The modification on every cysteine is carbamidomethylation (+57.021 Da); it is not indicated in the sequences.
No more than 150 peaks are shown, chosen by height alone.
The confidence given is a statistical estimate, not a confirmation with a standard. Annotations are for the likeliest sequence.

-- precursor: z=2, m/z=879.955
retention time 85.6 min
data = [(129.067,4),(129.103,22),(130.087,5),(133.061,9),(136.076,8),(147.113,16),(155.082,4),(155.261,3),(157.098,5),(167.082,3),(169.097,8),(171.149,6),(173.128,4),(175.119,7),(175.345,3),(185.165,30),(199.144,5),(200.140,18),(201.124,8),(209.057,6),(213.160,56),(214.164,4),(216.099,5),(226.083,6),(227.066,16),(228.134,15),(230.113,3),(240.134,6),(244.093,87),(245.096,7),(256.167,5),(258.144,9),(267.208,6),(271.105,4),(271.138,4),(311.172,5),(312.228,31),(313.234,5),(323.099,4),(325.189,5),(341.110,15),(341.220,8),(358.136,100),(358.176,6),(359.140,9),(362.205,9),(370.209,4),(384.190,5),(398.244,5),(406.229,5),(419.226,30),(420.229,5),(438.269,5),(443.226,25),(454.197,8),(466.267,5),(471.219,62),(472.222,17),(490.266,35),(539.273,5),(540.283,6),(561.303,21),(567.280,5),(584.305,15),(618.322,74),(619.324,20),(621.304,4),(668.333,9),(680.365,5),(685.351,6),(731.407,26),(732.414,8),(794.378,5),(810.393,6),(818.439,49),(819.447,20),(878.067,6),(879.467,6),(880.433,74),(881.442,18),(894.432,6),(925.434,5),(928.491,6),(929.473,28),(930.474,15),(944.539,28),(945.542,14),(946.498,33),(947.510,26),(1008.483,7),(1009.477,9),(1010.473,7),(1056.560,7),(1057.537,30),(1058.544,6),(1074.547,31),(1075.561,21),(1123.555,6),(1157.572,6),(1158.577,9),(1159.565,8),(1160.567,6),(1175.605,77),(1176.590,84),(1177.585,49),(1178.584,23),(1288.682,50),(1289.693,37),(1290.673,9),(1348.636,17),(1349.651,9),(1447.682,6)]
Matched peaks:
147.11 y(1) +K
362.21 y(3) +SQ
419.23 y(4) +G
490.27 y(5) +A
561.30 y(6) +A
618.32 y(7) +G
731.41 y(8) +I
818.44 y(9) +S
946.50 y(10) +Q
1074.55 y(11) +Q
1175.61 y(12) +T
1288.68 y(13) +L
244.09 b(2) +NQ[+0.9840]
358.14 b(3) +N
471.22 b(4) +L
584.31 b(5) +L
685.35 b(6) +T
129.10 y(1)-H2O
130.09 y(1)-NH3
258.14 y(2)-NH3
928.49 y(10)-H2O
929.47 y(10)-NH3
1057.54 y(11)-NH3
1158.58 y(12)-NH3
226.08 b(2)-H2O
227.07 b(2)-NH3
341.11 b(3)-NH3
454.20 b(4)-NH3
567.28 b(5)-NH3
668.33 b(6)-NH3
216.10 a(2)
443.23 a(4)
129.07 internal-GA
173.13 internal-SI-CO
200.14 internal-NL-CO
201.12 internal-SI
228.13 internal-NL
230.11 internal-TQ
341.22 internal-NLL
358.18 internal-TQQ
245.10 b(2) isotope
359.14 b(3) isotope
420.23 y(4) isotope
472.22 b(4) isotope
619.32 y(7) isotope
732.41 y(8) isotope
819.45 y(9) isotope
930.47 y(10)-NH3 isotope
1058.54 y(11)-NH3 isotope
1289.69 y(13) isotope
Peptide call: NQ[+0.9840]NLLTQQSIGAAGSQK
Estimated probability: 65%
Next best: N[+0.9840]QNLLTQQSIGAAGSQK, 35%
Source protein: CUGBP Elav-like family member 1 (CELF1, Q92879); Taxon: Homo sapiens; Precursor neutral mass: 1757.895 Da

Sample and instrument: The sample analysed here came from Homo sapiens. Sample conditions: material: colon mucosa biopsy (sigmoid); clinical group: ulcerative colitis (non-inflamed tissue); method: nanoLC C18, Q Exactive Plus, positive DDA, label-free. Which fragmentation method? HCD.